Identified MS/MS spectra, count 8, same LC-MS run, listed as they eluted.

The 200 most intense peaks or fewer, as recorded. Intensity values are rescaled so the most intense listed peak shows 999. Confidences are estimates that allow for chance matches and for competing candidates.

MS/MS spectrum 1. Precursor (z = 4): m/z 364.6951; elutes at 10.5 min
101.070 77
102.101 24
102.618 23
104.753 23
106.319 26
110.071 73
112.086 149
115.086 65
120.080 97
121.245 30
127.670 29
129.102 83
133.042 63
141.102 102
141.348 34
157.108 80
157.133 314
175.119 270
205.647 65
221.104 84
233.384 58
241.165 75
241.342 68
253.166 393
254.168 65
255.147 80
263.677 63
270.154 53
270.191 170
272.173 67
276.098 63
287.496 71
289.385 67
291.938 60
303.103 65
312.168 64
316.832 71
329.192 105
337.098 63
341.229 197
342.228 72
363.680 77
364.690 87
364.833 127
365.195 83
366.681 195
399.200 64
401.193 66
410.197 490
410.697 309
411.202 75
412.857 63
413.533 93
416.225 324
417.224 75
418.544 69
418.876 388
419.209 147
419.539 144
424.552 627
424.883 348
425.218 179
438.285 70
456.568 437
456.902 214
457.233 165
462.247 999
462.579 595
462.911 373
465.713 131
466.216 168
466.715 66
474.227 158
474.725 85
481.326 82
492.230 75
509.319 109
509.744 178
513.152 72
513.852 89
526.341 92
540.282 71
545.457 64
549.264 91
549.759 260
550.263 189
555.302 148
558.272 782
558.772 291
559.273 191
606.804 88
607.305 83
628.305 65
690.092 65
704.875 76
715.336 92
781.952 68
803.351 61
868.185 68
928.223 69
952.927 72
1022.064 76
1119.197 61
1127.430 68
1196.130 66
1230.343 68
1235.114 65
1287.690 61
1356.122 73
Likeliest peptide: ALRPAQSC[Carbamidomethyl]RSGPR (prob. 99%)
Molecular formula: C58H102N24O18S; Theoretical neutral mass: 1454.7525 Da; Share of listed intensity explained: 60%
Annotation: 462.247 (y12³⁺), 558.272 (y10²⁺), 424.552 (y11³⁺), 462.579 (y12³⁺+i), 410.197 (y7²⁺), 462.911 (y12³⁺+2i), 424.883 (y11³⁺+i), 416.225 (y4), 157.133 (a2), 410.697 (y7²⁺+i), 558.772 (y10²⁺+i), 175.119 (y1), 549.759 (y10-NH3²⁺), 341.229 (b3), 366.681 (y6²⁺), 559.273 (y10²⁺+2i), 550.263 (y10-NH3²⁺+i), 425.218 (y11³⁺+2i), 509.744 (y9²⁺), 270.191 (int(LR)), 474.227 (y8²⁺), 112.086 (imm(R-NH3)), 555.302 (y5-NH3), 465.713 (y8-NH3²⁺), 509.319 (b5), 329.192 (y3), 715.336 (y6-NH3), 549.264 (y10-H2O²⁺), 474.725 (y8²⁺+i), 481.326 (a5), 157.108 (y1-H2O), 255.147 (y2-NH3), 101.070 (imm(Q)), 411.202 (y7²⁺+2i), 417.224 (y4+i), 438.285 (b4), 272.173 (y2), 401.193 (y7-H2O²⁺), 312.168 (y3-NH3), 399.200 (y4-NH3), 133.042 (imm(C(cam)))

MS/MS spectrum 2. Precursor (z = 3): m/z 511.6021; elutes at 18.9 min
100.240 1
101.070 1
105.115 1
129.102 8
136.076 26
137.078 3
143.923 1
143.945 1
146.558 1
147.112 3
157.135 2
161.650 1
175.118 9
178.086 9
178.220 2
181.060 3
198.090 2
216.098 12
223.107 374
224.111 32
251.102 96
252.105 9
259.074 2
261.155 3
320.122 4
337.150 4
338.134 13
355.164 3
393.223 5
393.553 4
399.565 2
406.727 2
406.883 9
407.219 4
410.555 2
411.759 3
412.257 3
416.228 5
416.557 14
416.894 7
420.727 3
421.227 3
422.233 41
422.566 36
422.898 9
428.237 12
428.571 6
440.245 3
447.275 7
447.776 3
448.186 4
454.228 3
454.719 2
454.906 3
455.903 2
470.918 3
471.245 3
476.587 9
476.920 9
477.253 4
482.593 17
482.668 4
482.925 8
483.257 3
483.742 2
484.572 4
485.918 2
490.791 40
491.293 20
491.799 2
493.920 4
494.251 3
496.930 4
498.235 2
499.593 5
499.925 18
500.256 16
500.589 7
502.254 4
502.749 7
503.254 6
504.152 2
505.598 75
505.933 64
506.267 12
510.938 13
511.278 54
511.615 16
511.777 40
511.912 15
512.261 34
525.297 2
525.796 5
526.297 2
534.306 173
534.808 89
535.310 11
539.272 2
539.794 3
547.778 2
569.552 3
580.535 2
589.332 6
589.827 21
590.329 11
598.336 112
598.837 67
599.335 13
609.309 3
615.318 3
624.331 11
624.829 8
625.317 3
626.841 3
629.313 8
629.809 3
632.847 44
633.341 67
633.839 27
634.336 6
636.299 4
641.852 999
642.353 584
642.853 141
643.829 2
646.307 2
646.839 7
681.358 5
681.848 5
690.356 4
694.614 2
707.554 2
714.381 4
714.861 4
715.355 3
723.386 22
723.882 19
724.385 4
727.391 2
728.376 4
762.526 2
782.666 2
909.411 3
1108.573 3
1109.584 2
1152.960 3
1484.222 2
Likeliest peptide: SYSQSSALLQHRR (prob. 90%)
Molecular formula: C64H105N23O21; Theoretical neutral mass: 1531.7855 Da; Share of listed intensity explained: 84%
Annotation: 641.852 (y11²⁺), 642.353 (y11²⁺+i), 223.107 (a2), 534.306 (y9²⁺), 642.853 (y11²⁺+2i), 598.336 (y10²⁺), 251.102 (b2), 534.808 (y9²⁺+i), 505.598 (parent-H2O³⁺), 633.341 (y11-NH3²⁺), 598.837 (y10²⁺+i), 505.933 (parent-H2O³⁺+i), 632.847 (y11-H2O²⁺), 490.791 (y8²⁺), 224.111 (a2+i), 633.839 (y11-NH3²⁺+i), 136.076 (imm(Y)), 723.386 (y12²⁺), 589.827 (y10-NH3²⁺), 491.293 (y8²⁺+i), 723.882 (y12²⁺+i), 482.593 (y12³⁺), 338.134 (b3), 599.335 (y10²⁺+2i), 428.237 (y11³⁺), 506.267 (parent-H2O³⁺+2i), 216.098 (int(SQ)), 535.310 (int(LQHR)), 590.329 (y10-NH3²⁺+i), 175.118 (y1), 252.105 (b2+i), 482.925 (y12³⁺+i), 447.275 (y7²⁺), 634.336 (y11-NH3²⁺+2i), 589.332 (y10-H2O²⁺), 428.571 (y11³⁺+i), 525.796 (y9-NH3²⁺), 724.385 (y12²⁺+2i), 320.122 (b3-H2O), 448.186 (b4-H2O), 714.381 (y12-H2O²⁺), 447.776 (y7²⁺+i), 483.257 (y12³⁺+2i), 137.078 (imm(Y)+i), 412.257 (y6²⁺+i), 411.759 (y6²⁺), 526.297 (y9-NH3²⁺+i), 491.799 (y8²⁺+2i), 525.297 (y9-H2O²⁺), 101.070 (imm(Q))

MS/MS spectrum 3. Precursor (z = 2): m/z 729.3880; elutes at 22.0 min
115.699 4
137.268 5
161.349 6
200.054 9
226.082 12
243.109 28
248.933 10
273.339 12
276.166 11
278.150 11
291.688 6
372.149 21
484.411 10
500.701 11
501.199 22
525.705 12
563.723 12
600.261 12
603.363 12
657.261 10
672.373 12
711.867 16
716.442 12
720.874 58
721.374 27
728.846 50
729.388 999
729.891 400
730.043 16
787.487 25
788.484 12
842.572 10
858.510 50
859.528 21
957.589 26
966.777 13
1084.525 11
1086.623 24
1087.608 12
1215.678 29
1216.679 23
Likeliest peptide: NQEEVAALQAKTR (prob. 99%)
Molecular formula: C60H104N20O22; Theoretical neutral mass: 1456.7634 Da; Share of listed intensity explained: 87%
Annotation: 729.388 (parent²⁺), 729.891 (parent²⁺+i), 720.874 (parent-NH3²⁺), 858.510 (y8), 1215.678 (y11), 243.109 (b2), 721.374 (parent-NH3²⁺+i), 957.589 (y9), 787.487 (y7), 1086.623 (y10), 1216.679 (y11+i), 501.199 (b4), 372.149 (b3), 226.082 (b2-NH3), 716.442 (y6), 788.484 (y7+i), 603.363 (y5), 672.373 (y12²⁺), 600.261 (b5), 276.166 (y2)

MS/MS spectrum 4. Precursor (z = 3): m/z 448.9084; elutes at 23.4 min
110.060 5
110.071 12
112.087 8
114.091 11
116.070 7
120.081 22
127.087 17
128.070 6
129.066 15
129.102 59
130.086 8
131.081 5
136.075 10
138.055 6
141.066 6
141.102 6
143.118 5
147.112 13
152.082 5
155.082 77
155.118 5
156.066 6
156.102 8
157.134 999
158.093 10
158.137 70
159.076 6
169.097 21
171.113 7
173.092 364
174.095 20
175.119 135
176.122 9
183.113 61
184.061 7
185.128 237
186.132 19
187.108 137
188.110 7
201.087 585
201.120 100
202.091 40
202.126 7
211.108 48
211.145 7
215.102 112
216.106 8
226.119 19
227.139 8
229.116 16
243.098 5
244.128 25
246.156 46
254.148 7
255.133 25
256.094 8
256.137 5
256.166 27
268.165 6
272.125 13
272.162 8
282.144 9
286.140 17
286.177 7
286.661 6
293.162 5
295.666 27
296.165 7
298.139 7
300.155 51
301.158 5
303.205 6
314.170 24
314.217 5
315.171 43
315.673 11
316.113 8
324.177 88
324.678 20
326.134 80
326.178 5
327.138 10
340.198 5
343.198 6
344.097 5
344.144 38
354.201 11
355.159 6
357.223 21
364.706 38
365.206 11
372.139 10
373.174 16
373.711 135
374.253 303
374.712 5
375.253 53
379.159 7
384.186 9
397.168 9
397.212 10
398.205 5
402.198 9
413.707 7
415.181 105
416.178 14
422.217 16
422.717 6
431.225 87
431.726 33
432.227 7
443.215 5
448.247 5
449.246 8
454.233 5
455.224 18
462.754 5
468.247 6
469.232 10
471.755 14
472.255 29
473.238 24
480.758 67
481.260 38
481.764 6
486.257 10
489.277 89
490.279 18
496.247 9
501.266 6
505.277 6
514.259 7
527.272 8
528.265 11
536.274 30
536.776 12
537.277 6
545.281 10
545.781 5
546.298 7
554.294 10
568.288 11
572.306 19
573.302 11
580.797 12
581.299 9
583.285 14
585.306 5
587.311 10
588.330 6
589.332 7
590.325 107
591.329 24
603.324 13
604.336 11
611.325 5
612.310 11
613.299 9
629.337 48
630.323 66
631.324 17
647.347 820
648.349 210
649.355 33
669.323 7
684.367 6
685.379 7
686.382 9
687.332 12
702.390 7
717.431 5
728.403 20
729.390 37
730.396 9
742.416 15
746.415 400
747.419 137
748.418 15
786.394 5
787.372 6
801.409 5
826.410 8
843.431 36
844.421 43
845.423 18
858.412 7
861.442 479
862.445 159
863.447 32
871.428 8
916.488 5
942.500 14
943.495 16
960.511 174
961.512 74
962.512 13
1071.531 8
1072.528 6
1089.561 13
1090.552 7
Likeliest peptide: AIAEVDVGTDKAR (prob. 99%)
Molecular formula: C56H97N17O21; Theoretical neutral mass: 1343.7045 Da; Share of listed intensity explained: 87%
Annotation: 157.134 (a2), 647.347 (y6), 201.087 (int(AE)), 861.442 (y8), 746.415 (y7), 173.092 (int(AE-CO)), 374.253 (y3), 185.128 (b2), 648.349 (y6+i), 960.511 (y9), 862.445 (y8+i), 187.108 (int(VD-CO)), 747.419 (y7+i), 373.711 (y7²⁺), 175.119 (y1), 215.102 (int(VD)), 590.325 (y5), 415.181 (int(AEVD)), 489.277 (y4), 324.177 (y6²⁺), 431.225 (y8²⁺), 326.134 (int(EVD-H2O)), 961.512 (y9+i), 158.137 (a2+i), 480.758 (y9²⁺), 630.323 (y6-NH3), 375.253 (y3+i), 300.155 (int(AEV)), 211.108 (int(EV-H2O)), 629.337 (y6-H2O), 246.156 (y2), 844.421 (y8-NH3), 315.171 (y6-H2O²⁺), 202.091 (int(AE)+i), 481.260 (y9²⁺+i), 344.144 (int(EVD)), 364.706 (y7-H2O²⁺), 729.390 (y7-NH3), 843.431 (y8-H2O), 431.726 (y8²⁺+i), 649.355 (y6+2i), 863.447 (y8+2i), 536.274 (y10-H2O²⁺), 472.255 (y4-NH3), 295.666 (y5²⁺), 256.166 (b3), 244.128 (int(DK)), 591.329 (y5+i), 314.170 (int(IAE)), 357.223 (y3-NH3), 728.403 (y7-H2O), 174.095 (int(AE-CO)+i), 324.678 (y6²⁺+i), 186.132 (b2+i), 490.279 (y4+i), 845.423 (y8-NH3+i), 631.324 (y6-NH3+i), 373.174 (int(DVGT)), 943.495 (y9-H2O+i), 422.217 (y8-H2O²⁺), 229.116 (int(EV)), 748.418 (y7+2i), 471.755 (y9-H2O²⁺), 942.500 (y9-H2O), 272.125 (int(DVG)), 1089.561 (y10), 962.512 (y9+2i), 536.776 (y10-H2O²⁺+i), 580.797 (y11²⁺), 315.673 (y6-H2O²⁺+i), 365.206 (y7-H2O²⁺+i), 573.302 (y5-NH3), 545.281 (y10²⁺), 158.093 (y1-NH3), 327.138 (int(EVD-H2O)+i), 581.299 (y11²⁺+i), 176.122 (y1+i), 730.396 (y7-NH3+i), 402.198 (int(GTDK)), 282.144 (int(AEV-H2O)), 112.087 (imm(R-NH3)), 216.106 (int(VD)+i), 432.227 (y8²⁺+2i), 296.165 (y5²⁺+i), 188.110 (int(VD-CO)+i), 481.764 (y9²⁺+2i), 537.277 (y10-H2O²⁺+2i), 286.661 (y5-H2O²⁺), 422.717 (y8-H2O²⁺+i), 159.076 (int(GT)), 141.066 (int(GT-H2O)), 131.081 (int(GT-CO)), 545.781 (y10²⁺+i), 301.158 (int(AEV)+i), 443.215 (int(EVDV))

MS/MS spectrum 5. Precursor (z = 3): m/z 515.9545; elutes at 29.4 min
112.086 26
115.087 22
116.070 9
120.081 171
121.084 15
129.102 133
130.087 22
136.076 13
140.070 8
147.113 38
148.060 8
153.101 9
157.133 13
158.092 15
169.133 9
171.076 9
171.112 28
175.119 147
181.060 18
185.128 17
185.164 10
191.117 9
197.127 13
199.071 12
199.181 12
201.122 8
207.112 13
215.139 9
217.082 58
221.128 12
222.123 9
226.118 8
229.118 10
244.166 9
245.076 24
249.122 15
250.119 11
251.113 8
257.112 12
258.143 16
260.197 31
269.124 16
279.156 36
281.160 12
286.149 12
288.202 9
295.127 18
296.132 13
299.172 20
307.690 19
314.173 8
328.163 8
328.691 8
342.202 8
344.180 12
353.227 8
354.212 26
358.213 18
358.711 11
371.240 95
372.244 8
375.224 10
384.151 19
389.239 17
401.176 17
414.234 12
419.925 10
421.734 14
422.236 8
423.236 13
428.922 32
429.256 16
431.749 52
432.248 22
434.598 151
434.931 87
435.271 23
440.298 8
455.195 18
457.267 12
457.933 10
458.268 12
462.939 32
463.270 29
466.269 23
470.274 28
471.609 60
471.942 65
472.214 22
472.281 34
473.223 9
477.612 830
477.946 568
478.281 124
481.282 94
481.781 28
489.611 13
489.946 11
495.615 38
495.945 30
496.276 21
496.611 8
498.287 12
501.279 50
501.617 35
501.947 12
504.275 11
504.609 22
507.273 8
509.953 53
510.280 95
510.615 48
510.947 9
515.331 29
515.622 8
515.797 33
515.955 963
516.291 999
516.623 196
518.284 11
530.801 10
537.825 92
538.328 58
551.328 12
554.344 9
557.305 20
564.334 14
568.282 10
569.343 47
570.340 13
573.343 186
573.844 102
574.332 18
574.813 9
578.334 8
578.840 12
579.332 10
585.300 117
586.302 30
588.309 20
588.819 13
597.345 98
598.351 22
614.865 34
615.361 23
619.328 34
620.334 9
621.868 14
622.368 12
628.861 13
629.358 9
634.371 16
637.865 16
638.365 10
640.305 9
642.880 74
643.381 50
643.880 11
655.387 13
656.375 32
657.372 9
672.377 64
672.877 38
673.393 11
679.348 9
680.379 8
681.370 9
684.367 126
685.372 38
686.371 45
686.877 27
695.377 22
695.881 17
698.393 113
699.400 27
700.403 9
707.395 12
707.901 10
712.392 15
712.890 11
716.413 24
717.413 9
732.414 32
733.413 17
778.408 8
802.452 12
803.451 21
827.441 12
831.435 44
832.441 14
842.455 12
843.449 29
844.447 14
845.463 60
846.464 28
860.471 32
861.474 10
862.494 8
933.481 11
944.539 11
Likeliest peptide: DERALVFTSRPVR (prob. 99%)
Molecular formula: C67H112N22O20; Theoretical neutral mass: 1544.8423 Da; Share of listed intensity explained: 74%
Annotation: 516.291 (parent³⁺+i), 515.955 (parent³⁺), 477.612 (y12³⁺), 477.946 (y12³⁺+i), 516.623 (parent³⁺+2i), 573.343 (y10²⁺), 120.081 (imm(F)), 434.598 (y11³⁺), 175.119 (y1), 684.367 (b6), 478.281 (y12³⁺+2i), 585.300 (b5), 698.393 (y6-NH3), 573.844 (y10²⁺+i), 597.345 (y5-NH3), 510.280 (parent-NH3³⁺), 371.240 (y3), 481.282 (y8²⁺), 537.825 (y9²⁺), 434.931 (y11³⁺+i), 642.880 (y11-NH3²⁺), 845.463 (y7-NH3), 217.082 (a2), 538.328 (y9²⁺+i), 509.953 (parent-H2O³⁺), 431.749 (y7²⁺), 643.381 (y11-NH3²⁺+i), 510.615 (parent-NH3³⁺+i), 686.371 (b12²⁺), 831.435 (b7), 685.372 (b6+i), 656.375 (a6), 586.302 (b5+i), 470.274 (int(ERAL)), 481.781 (y8²⁺+i), 846.464 (y7-NH3+i), 686.877 (b12²⁺+i), 699.400 (y6-NH3+i), 112.086 (imm(R-NH3)), 354.212 (y3-NH3), 245.076 (b2), 598.351 (y5-NH3+i), 432.248 (y7²⁺+i), 472.214 (b4), 588.309 (b10²⁺), 557.305 (a5), 307.690 (y5²⁺), 384.151 (b3-NH3), 358.213 (y6²⁺), 401.176 (b3), 185.128 (int(AL)), 121.084 (imm(F)+i), 158.092 (y1-NH3), 249.122 (int(FT)), 832.441 (b7+i), 564.334 (y10-H2O²⁺), 197.127 (int(PV)), 157.133 (int(AL-CO)), 423.236 (y7-NH3²⁺), 707.395 (y12-NH3²⁺), 286.149 (int(ER)), 221.128 (int(FT-CO)), 643.880 (y11-NH3²⁺+2i), 944.539 (y8-NH3), 358.711 (y6²⁺+i), 707.901 (y12-NH3²⁺+i), 700.403 (y6-NH3+2i), 657.372 (a6+i), 169.133 (int(PV-CO)), 510.947 (parent-NH3³⁺+2i), 372.244 (y3+i), 353.227 (y3-H2O), 862.494 (y7), 440.298 (int(RALV))

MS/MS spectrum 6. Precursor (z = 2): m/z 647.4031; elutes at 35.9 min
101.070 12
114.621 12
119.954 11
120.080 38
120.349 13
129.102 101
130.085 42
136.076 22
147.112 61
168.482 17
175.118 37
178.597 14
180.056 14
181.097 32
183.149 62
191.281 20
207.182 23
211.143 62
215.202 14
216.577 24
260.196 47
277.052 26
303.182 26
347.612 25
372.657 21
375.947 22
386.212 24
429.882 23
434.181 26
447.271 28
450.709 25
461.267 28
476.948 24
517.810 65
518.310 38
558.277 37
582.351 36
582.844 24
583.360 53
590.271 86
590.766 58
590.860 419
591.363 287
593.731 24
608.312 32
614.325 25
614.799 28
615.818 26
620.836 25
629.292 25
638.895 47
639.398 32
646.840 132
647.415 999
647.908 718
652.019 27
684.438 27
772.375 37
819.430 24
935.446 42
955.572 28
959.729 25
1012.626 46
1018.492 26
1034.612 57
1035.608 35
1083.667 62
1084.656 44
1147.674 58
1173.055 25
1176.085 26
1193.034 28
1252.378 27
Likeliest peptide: LPAGALRGLGQLK (prob. 90%)
Molecular formula: C58H104N18O15; Theoretical neutral mass: 1292.7929 Da; Share of listed intensity explained: 32%
Annotation: 590.860 (y12²⁺), 591.363 (y12²⁺+i), 129.102 (y1-H2O), 517.810 (b11²⁺), 183.149 (a2), 1083.667 (y11), 211.143 (b2), 147.112 (y1), 1147.674 (b12), 1034.612 (b11), 638.895 (parent-NH3²⁺), 260.196 (y2), 1012.626 (y10), 130.085 (y1-NH3), 518.310 (b11²⁺+i), 582.351 (y12-NH3²⁺), 1035.608 (b11+i), 639.398 (parent-NH3²⁺+i), 101.070 (imm(Q))

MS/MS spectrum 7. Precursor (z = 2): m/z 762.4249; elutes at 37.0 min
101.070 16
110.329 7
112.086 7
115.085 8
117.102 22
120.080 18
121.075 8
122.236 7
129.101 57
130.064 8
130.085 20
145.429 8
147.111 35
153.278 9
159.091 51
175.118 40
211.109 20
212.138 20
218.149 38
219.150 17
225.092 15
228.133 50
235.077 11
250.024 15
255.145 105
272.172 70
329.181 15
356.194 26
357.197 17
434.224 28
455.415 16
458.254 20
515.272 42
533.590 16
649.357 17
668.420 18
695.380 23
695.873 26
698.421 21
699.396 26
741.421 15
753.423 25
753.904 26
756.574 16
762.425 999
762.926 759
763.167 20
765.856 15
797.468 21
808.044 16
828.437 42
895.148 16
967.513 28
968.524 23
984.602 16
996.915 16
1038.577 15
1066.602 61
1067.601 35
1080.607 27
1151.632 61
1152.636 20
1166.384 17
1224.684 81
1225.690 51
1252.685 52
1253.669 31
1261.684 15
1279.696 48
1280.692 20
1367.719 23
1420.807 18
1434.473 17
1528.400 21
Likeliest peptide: VQQALREALGWPR (prob. 99%)
Molecular formula: C68H110N22O18; Theoretical neutral mass: 1522.8368 Da; Share of listed intensity explained: 77%
Annotation: 762.425 (parent²⁺), 762.926 (parent²⁺+i), 255.145 (y2-NH3), 1224.684 (a11), 272.172 (y2), 1151.632 (y10-NH3), 1066.602 (b10), 1252.685 (b11), 159.091 (imm(W)), 1225.690 (a11+i), 228.133 (b2), 1279.696 (y11-NH3), 515.272 (y4), 828.437 (y7), 175.118 (y1), 1067.601 (b10+i), 967.513 (y8-NH3), 1080.607 (y9-NH3), 356.194 (b3), 699.396 (y6), 753.423 (parent-H2O²⁺), 968.524 (y8-NH3+i), 1280.692 (y11-NH3+i), 1152.636 (y10-NH3+i), 458.254 (y3), 211.109 (b2-NH3), 101.070 (imm(Q)), 112.086 (imm(R-NH3))

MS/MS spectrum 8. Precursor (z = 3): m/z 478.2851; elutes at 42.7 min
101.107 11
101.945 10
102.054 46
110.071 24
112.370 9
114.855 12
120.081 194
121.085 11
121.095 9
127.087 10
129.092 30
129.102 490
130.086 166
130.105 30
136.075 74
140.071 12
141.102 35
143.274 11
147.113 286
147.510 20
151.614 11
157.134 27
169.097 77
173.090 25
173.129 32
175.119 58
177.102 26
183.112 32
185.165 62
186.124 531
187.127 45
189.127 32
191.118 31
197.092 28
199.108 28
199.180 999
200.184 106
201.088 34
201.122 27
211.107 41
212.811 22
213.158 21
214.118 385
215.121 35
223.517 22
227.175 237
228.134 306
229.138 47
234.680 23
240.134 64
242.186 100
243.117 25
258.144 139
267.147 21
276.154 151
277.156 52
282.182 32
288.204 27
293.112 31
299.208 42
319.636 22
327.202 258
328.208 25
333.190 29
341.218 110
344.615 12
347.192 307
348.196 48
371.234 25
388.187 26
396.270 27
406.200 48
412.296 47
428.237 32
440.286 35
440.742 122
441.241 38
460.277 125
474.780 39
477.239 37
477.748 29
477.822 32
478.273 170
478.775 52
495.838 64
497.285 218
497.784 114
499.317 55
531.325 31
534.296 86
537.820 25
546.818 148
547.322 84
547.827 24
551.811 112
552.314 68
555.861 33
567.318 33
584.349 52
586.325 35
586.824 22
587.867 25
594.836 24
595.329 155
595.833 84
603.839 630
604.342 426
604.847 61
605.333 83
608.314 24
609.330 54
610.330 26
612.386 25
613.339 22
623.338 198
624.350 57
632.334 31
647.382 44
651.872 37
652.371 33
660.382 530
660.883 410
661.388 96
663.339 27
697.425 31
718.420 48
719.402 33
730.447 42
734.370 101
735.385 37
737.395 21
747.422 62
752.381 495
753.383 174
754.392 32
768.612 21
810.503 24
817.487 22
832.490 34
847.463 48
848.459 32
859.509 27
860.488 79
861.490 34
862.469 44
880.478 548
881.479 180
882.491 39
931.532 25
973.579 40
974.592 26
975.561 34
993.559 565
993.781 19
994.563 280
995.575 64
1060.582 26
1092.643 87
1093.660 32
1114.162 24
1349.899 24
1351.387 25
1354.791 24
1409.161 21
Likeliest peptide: LLNVLKEYIAEK (prob. 99%)
Molecular formula: C67H113N15O19; Theoretical neutral mass: 1431.8337 Da; Share of listed intensity explained: 77%
Annotation: 199.180 (a2), 603.839 (y10²⁺), 993.559 (y8), 880.478 (y7), 186.124 (int(NV-CO)), 660.382 (y11²⁺), 752.381 (y6), 129.102 (y1-H2O), 604.342 (y10²⁺+i), 660.883 (y11²⁺+i), 214.118 (int(NV)), 347.192 (y3), 228.134 (int(LN)), 147.113 (y1), 994.563 (y8+i), 327.202 (int(LNV)), 227.175 (b2), 497.285 (y8²⁺), 623.338 (y5), 881.479 (y7+i), 753.383 (y6+i), 130.086 (y1-NH3), 595.329 (y10-NH3²⁺), 276.154 (y2), 546.818 (y9²⁺), 258.144 (y2-H2O), 460.277 (y4), 440.742 (y7²⁺), 497.784 (y8²⁺+i), 341.218 (b3), 200.184 (a2+i), 734.370 (y6-H2O), 242.186 (int(LK)), 661.388 (y11²⁺+2i), 534.296 (int(LKEY)), 595.833 (y10-NH3²⁺+i), 547.322 (y9²⁺+i), 605.333 (y5-H2O), 136.075 (imm(Y)), 995.575 (y8+2i), 185.165 (int(VL-CO)), 604.847 (y10²⁺+2i), 277.156 (int(YI)), 348.196 (y3+i), 406.200 (int(EYI)), 229.138 (int(LN)+i), 102.054 (imm(E)), 187.127 (int(NV-CO)+i), 862.469 (y7-H2O), 973.579 (b8), 441.241 (y7²⁺+i), 651.872 (y11-NH3²⁺), 215.121 (int(NV)+i), 440.286 (b4), 201.088 (int(AE)), 652.371 (y11-NH3²⁺+i), 754.392 (y6+2i), 293.112 (int(EY)), 130.105 (y1-H2O+i), 388.187 (int(EYI-H2O)), 173.090 (int(AE-CO)), 328.208 (int(LNV)+i), 547.827 (y9²⁺+2i), 810.503 (b7), 594.836 (y10-H2O²⁺), 213.158 (int(VL)), 101.107 (imm(K))

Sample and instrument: Sample conditions: run type: standard. Fragmentation by HCD. The peptides are synthetic standards.